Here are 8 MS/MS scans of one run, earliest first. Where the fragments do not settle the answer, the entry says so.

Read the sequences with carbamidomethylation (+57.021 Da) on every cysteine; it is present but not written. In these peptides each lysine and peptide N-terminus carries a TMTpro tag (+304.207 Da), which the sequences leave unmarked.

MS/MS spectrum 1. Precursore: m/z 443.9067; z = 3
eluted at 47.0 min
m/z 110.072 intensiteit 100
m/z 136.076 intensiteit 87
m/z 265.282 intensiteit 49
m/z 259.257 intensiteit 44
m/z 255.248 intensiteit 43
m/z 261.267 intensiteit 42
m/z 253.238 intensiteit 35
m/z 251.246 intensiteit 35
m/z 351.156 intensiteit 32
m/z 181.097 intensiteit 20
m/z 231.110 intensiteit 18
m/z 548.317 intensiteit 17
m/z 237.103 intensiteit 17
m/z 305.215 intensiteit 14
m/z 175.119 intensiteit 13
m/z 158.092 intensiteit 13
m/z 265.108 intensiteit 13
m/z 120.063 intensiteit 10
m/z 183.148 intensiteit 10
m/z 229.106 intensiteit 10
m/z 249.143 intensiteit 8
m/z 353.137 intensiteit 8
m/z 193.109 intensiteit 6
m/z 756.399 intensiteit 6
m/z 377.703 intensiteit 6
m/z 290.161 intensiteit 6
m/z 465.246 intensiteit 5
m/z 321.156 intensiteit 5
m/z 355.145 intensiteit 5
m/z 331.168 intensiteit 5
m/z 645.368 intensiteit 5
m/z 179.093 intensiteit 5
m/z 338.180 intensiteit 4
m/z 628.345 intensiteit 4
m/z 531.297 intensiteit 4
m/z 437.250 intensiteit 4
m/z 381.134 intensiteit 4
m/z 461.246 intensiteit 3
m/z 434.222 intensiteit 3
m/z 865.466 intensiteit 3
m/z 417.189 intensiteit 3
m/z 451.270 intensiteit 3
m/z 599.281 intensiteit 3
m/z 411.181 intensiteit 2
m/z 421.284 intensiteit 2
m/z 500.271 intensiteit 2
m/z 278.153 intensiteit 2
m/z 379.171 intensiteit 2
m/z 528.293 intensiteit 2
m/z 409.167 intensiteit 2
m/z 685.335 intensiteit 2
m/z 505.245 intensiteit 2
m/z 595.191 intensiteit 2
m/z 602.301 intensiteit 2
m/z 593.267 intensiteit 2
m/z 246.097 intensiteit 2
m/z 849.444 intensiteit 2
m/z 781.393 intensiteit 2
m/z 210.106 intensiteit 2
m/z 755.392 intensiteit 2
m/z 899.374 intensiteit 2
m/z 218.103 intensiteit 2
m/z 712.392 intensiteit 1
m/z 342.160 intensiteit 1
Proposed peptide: CHT[Dehydrated]PPLYR
How sure: 0.75
Precursor neutral mass: 1328.698 Da
Peak identities: immonium H = 110.07; immonium Y = 136.08; y4 = 548.32; tag ion = 305.22; y1 = 175.12; y1-NH3 = 158.09; b1 = 465.25; y2-NH3 = 321.16; y5 = 645.37; y2 = 338.18; y5-NH3 = 628.35; y4-NH3 = 531.30; a1 = 437.25; y7 = 865.47; y3 = 451.27; b3 = 685.34; b2 = 602.30

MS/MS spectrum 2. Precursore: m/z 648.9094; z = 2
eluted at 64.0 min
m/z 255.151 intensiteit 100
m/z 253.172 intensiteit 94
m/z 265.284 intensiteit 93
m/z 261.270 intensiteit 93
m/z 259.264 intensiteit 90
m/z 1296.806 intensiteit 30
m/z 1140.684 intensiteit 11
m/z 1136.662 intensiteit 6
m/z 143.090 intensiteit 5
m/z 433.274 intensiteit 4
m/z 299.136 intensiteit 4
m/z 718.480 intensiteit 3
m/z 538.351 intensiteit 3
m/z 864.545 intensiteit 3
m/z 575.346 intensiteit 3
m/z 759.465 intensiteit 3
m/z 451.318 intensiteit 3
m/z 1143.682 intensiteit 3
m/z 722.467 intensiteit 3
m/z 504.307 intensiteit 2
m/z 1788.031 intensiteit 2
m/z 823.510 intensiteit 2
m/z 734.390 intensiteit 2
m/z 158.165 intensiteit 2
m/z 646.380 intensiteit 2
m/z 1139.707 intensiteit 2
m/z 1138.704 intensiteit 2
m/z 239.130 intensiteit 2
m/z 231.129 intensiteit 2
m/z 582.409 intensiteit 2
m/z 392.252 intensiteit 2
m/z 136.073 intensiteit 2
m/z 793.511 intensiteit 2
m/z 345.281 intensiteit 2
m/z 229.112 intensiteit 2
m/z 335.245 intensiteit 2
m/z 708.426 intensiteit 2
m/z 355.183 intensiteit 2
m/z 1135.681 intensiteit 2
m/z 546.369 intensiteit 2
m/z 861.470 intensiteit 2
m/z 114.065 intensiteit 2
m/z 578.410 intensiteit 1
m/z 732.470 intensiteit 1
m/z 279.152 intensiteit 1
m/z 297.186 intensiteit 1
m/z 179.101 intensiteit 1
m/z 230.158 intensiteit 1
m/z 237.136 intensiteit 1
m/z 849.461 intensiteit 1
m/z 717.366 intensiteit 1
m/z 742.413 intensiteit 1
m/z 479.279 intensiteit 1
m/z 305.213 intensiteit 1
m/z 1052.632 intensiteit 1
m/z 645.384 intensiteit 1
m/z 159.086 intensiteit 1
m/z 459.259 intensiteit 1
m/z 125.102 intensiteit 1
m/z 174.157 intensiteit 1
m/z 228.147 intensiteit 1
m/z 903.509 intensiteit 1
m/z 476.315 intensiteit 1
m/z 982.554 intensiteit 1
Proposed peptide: QAAALSK
How sure: 0.60
Could also be: QAAAISK (0.10)
The I/L forms fit the peaks equally well.
Precursor neutral mass: 1295.804 Da
Peak identities for the first candidate: parent = 1296.81; b1 = 433.27; y2 = 538.35; y6 = 864.55; b3 = 575.35; b5 = 759.47; y1 = 451.32; y4 = 722.47; b2 = 504.31; b4 = 646.38; y5 = 793.51; tag ion = 305.21; a2 = 476.32

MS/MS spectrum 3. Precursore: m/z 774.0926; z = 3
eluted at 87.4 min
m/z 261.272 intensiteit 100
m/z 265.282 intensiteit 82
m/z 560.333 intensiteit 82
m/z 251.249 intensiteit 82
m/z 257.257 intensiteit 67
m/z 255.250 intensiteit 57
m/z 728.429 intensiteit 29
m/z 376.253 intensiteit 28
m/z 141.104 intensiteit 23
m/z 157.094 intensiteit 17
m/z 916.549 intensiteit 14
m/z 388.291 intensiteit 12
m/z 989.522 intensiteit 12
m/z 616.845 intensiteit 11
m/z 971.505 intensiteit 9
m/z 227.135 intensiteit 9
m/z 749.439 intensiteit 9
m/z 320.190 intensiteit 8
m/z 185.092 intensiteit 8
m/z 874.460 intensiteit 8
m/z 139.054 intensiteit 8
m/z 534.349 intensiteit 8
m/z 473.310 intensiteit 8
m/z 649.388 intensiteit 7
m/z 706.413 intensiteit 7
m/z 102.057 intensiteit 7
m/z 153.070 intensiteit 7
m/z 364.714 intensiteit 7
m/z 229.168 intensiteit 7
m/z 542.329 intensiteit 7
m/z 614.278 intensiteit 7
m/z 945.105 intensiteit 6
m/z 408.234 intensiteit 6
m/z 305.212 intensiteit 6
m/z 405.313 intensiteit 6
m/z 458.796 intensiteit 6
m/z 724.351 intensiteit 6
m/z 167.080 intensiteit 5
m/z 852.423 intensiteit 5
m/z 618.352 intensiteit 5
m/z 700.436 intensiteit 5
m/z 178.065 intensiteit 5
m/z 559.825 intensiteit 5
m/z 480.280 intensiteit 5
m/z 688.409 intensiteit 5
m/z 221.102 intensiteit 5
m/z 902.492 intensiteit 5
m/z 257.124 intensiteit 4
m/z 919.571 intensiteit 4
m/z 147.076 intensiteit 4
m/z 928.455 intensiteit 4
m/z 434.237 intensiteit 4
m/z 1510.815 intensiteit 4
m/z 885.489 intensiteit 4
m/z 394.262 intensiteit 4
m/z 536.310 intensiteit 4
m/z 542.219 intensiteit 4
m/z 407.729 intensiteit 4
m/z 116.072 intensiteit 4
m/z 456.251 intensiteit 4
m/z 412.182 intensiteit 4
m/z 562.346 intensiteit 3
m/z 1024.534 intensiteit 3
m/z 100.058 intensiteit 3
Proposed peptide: APSPASSSVPLGSEKPSN
How sure: 0.90
Modified residues: only the fixed ones
Theoretical neutral mass: 2319.2567 Da
Precursor mass error: -0.3 ppm
Backbone bonds with an ion: 8 of 17
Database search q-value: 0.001
Protein's organism: Cricetulus griseus
Precursor neutral mass: 2319.256 Da
Peak identities: b3 = 560.33; b5 = 728.43; b1 = 376.25; int(PLGSEK) = 916.55; b8 = 989.52; y9++ = 616.85; b8-H2O = 971.51; y4 = 749.44; b2 = 473.31; int(SEK) = 649.39; b3-H2O = 542.33; a5 = 700.44; b7 = 902.49

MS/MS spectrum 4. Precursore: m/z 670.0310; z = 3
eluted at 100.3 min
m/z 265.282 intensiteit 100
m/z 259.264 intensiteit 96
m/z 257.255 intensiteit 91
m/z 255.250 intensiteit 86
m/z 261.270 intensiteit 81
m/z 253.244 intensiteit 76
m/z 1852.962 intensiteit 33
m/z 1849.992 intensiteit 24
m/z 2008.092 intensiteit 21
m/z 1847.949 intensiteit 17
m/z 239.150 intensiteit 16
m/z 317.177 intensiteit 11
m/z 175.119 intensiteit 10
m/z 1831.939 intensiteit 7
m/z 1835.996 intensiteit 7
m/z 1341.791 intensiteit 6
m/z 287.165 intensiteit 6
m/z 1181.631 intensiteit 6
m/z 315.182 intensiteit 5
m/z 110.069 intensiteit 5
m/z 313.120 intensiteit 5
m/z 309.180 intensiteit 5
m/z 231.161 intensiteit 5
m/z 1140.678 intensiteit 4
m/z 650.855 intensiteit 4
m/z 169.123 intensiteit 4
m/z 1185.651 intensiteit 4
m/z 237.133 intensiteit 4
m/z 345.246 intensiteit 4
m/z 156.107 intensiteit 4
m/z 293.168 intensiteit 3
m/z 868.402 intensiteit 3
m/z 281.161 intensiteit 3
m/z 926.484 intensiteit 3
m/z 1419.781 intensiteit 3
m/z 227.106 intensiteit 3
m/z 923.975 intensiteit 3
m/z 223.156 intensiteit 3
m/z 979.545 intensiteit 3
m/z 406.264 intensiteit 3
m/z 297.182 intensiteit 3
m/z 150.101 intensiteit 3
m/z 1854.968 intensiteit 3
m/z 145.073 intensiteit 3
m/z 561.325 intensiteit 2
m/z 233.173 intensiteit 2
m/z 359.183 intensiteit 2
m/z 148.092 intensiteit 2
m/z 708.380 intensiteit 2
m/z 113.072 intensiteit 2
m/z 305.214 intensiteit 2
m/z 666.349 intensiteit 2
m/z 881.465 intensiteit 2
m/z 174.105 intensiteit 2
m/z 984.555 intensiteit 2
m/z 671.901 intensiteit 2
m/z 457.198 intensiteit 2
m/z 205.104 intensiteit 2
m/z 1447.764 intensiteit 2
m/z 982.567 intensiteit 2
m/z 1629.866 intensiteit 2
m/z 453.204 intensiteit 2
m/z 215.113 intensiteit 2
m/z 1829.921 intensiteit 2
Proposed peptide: TMESDKFICIR
How sure: 0.70
Precursor neutral mass: 2007.071 Da
Peak identities: parent = 2008.09; y1 = 175.12; y6 = 1140.68; b6++ = 650.86; b5 = 868.40; y4++ = 281.16; a7 = 1419.78; b1 = 406.26; y4 = 561.33; y5 = 708.38; tag ion = 305.21; b3 = 666.35; b7 = 1447.76

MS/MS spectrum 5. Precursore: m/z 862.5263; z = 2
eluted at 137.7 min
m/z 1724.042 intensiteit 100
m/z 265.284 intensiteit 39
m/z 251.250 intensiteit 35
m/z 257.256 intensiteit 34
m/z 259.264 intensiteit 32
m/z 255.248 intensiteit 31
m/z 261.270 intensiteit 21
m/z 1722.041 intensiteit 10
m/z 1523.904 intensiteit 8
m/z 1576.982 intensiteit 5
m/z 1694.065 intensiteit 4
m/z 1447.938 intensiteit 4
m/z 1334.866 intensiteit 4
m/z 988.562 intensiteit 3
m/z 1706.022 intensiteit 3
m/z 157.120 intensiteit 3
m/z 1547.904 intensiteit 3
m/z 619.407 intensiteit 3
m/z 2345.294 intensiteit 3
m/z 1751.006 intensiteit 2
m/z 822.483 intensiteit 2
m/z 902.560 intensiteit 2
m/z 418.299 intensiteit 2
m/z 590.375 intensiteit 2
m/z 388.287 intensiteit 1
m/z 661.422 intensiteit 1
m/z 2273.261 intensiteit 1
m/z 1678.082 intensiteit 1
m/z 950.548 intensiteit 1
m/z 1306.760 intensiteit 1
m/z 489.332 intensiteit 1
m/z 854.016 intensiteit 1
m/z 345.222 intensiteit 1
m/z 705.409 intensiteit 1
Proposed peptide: LATALQKLEE
How sure: 0.90
Modified residues: only the fixed ones
Theoretical neutral mass: 1723.0377 Da
Precursor mass error: +0.2 ppm
Backbone bonds with an ion: 9 of 9
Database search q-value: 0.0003
Precursor neutral mass: 1723.038 Da
Peak identities: parent = 1724.04; b9 = 1576.98; b8 = 1447.94; b7 = 1334.87; y4 = 822.48; b6 = 902.56; b1 = 418.30; b3 = 590.38; b4 = 661.42; y5 = 950.55; y9 = 1306.76; b2 = 489.33; parent-NH3++ = 854.02

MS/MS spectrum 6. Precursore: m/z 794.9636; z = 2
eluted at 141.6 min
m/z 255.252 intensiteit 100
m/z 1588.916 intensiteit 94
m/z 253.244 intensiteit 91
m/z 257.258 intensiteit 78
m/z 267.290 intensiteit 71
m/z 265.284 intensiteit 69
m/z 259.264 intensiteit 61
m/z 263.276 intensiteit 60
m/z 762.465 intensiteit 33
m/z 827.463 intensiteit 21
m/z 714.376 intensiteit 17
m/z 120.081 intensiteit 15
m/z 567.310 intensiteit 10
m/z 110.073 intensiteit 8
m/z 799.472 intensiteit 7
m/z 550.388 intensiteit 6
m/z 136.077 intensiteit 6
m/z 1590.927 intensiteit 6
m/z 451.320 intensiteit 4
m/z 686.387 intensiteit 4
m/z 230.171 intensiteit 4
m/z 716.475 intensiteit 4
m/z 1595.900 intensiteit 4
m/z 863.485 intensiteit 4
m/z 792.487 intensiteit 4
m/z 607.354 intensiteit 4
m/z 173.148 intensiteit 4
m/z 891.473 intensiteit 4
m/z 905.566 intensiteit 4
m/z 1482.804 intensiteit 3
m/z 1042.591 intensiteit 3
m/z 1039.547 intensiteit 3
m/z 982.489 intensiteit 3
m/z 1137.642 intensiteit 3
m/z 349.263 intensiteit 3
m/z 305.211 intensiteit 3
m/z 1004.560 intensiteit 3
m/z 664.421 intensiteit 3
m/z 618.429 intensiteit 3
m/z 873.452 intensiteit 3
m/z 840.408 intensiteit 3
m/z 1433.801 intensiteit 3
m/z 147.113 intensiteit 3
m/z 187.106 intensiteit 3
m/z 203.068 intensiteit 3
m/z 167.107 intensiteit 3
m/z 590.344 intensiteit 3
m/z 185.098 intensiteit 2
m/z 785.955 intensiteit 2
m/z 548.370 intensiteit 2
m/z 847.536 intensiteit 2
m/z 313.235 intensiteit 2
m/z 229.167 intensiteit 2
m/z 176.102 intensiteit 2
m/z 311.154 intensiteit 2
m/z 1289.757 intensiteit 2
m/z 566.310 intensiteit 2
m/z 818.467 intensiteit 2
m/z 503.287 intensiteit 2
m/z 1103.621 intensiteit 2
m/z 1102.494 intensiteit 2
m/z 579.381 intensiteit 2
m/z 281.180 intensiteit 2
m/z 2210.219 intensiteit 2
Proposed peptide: FDFIPDVK
How sure: 0.75
Precursor neutral mass: 1587.913 Da
Peak identities: parent = 1588.92; y4 = 762.47; b4 = 827.46; b3 = 714.38; immonium F = 120.08; b2 = 567.31; a4 = 799.47; y2 = 550.39; y1 = 451.32; a3 = 686.39; b6 = 1039.55; y7 = 1137.64; parent-H2O++ = 785.96

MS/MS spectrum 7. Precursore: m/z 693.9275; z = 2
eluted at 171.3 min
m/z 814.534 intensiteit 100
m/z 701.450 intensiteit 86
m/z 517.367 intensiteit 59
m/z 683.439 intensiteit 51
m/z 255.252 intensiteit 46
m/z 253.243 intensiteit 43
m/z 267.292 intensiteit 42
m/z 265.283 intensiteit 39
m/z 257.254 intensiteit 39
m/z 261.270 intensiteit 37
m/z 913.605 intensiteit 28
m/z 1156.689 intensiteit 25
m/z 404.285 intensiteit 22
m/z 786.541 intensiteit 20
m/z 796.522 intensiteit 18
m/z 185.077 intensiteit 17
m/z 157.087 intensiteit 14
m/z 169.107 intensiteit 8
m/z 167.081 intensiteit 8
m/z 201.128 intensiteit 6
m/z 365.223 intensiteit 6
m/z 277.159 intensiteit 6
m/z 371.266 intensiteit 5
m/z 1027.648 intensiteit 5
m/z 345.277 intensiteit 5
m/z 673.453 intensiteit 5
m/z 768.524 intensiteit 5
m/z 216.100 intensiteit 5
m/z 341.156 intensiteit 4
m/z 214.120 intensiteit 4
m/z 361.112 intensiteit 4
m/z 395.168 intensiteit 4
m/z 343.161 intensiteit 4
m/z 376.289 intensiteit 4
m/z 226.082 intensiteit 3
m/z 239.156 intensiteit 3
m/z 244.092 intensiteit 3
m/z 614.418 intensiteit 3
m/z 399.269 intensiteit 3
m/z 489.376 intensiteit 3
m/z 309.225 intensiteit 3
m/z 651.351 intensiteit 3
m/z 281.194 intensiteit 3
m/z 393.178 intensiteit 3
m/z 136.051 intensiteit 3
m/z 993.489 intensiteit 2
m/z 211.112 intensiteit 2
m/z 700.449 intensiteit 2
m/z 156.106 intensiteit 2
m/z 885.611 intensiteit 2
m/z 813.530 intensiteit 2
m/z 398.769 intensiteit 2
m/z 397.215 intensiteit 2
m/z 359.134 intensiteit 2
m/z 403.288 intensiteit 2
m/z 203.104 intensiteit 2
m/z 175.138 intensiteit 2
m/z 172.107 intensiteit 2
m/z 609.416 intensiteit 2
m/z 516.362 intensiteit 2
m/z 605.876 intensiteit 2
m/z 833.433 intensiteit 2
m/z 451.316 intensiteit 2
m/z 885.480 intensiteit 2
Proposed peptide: VLPSIVNEVL
How sure: 0.99
Modified residues: only the fixed ones
Theoretical neutral mass: 1385.8455 Da
Precursor mass error: -3.6 ppm
Backbone bonds with an ion: 8 of 9
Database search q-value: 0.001
Precursor neutral mass: 1385.840 Da
Peak identities: b5 = 814.53; b4 = 701.45; b2 = 517.37; b4-H2O = 683.44; b6 = 913.61; b8 = 1156.69; b1 = 404.29; a5 = 786.54; b5-H2O = 796.52; b7 = 1027.65; a4 = 673.45; int(NE-CO) = 216.10; int(VN) = 214.12; int(VNE) = 343.16; a1 = 376.29; int(NE-H2O) = 226.08; int(NE) = 244.09; b3 = 614.42; a2 = 489.38; a6 = 885.61

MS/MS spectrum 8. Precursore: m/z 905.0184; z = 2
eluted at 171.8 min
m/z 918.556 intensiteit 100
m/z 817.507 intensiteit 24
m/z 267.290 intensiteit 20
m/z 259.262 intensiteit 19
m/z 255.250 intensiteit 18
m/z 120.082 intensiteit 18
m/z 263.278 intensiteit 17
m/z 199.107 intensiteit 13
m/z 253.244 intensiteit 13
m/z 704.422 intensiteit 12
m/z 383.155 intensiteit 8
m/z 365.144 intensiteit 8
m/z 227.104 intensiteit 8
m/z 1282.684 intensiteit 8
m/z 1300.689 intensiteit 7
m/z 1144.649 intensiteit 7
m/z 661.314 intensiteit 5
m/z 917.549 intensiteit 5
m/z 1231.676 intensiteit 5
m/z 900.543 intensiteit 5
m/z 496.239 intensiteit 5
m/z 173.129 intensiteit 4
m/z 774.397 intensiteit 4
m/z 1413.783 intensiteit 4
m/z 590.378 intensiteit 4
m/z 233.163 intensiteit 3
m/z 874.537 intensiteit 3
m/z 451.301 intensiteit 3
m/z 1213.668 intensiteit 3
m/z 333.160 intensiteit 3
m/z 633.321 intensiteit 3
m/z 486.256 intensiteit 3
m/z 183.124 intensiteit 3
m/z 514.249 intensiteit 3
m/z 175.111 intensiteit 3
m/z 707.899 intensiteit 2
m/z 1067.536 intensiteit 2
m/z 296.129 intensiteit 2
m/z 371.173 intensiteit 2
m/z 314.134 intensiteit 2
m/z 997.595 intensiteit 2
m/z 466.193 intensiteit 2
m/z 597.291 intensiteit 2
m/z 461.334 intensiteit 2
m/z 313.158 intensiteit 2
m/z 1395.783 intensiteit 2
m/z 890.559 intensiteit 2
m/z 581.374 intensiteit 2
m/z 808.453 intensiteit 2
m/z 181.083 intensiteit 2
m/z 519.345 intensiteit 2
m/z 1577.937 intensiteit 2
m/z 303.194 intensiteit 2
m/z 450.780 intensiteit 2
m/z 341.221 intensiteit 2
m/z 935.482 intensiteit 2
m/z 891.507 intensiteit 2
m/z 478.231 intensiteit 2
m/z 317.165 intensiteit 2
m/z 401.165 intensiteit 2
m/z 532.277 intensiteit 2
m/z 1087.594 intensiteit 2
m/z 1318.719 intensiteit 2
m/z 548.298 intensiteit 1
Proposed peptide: TLANLTPESSLFIV
How sure: 0.99
Modified residues: only the fixed ones
Theoretical neutral mass: 1808.0256 Da
Precursor mass error: -1.9 ppm
Backbone bonds with an ion: 8 of 13
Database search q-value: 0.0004
Precursor neutral mass: 1808.022 Da
Peak identities: b6 = 918.56; b5 = 817.51; immonium F = 120.08; int(TP) = 199.11; b4 = 704.42; int(PE) = 227.10; b10-H2O = 1300.69; b8 = 1144.65; int(PESSLF) = 661.31; b9 = 1231.68; b6-H2O = 900.54; b11-H2O = 1413.78; b3 = 590.38; b9-H2O = 1213.67; int(PESSL) = 514.25; int(PES) = 314.13; b7-H2O = 997.60; a6 = 890.56; b2 = 519.35; int(PESS) = 401.17; y10-H2O = 1087.59; b10 = 1318.72

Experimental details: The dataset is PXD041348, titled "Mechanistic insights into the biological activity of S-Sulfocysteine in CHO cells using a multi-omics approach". In terms of species, the sample is from Cricetulus griseus. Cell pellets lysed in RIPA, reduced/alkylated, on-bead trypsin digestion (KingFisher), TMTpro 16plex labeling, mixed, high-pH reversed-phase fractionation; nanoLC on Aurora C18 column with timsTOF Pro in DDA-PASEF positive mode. Proteins were subjected to digestion with trypsin. The instrument was timsTOF Pro.